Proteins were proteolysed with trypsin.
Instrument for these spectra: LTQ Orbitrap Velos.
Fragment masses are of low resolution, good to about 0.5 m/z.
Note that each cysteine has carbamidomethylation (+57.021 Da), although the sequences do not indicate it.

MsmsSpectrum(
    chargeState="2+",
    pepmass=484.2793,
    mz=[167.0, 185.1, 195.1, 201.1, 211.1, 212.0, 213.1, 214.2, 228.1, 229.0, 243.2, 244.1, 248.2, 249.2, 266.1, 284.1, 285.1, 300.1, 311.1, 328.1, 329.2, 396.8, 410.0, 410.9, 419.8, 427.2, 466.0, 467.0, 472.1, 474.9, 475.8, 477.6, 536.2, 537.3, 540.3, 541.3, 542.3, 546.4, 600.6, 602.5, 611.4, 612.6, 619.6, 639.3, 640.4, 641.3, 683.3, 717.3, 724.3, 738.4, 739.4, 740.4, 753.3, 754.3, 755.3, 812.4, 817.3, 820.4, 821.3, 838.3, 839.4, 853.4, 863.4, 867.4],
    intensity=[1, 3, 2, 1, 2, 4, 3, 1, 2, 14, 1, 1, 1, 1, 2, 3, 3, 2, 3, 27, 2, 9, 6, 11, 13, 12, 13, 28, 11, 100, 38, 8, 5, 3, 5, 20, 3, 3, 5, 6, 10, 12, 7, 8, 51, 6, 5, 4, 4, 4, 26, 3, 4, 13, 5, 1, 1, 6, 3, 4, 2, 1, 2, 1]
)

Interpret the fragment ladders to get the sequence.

Precursor neutral mass is 966.544 Da (m/z 484.2793, charge state 2+).

Take water plus a proton (19.018) as the start and read the y series from the C-terminus:
y(n) 541.3: +522.3 = a gap, not read here
y(n) 640.4: +99.1 = V
y(n) 739.4: +99.0 = V
From the end of the y ladder to the whole peptide (MH+): 228.2 = a gap consistent with D + L/I, or E + V, or M + P, or N + N

Beginning at a proton (1.007), read the b ions from the N-terminus:
b2 229.0: +228.0 = a gap consistent with D + L/I, or E + V, or M + P, or N + N
b3 328.1: +99.1 = V
b5 540.3: +212.2 = a gap consistent with D + P, or L/I + V
b7 817.3: +277.0 = a gap consistent with N + Y
Between the last b ion and the whole peptide (MH+ - H2O): 132.2 = a gap, not read here

The complement of y 541.3 lies 113.0 from b 540.3: L/I

Reading, N- to C-terminus: [gap 228.0]VVL[gap 277.0][gap 132.2] (unresolved stretches are given as masses). L is written for L/I.

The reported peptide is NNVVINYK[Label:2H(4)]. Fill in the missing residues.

NN accounts for the 228.0 gap (calc. 228.086).
NY accounts for the 277.0 gap (calc. 277.106).
K[Label:2H(4)] accounts for the 132.2 gap (calc. 132.120).
The whole peptide comes to 966.544 Da, against 966.544 measured.

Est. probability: 99%
Marked peaks: {"212.0": "b2-NH3+", "229.0": "b2+", "311.1": "b3-NH3+", "328.1": "b3+", "427.2": "b4+ or y7++", "474.9": "parent-H2O++", "540.3": "b5+", "541.3": "y4+", "542.3": "y4+ isotope", "640.4": "y5+", "641.3": "y5+ isotope", "739.4": "y6+", "740.4": "y6+ isotope", "817.3": "b7+"}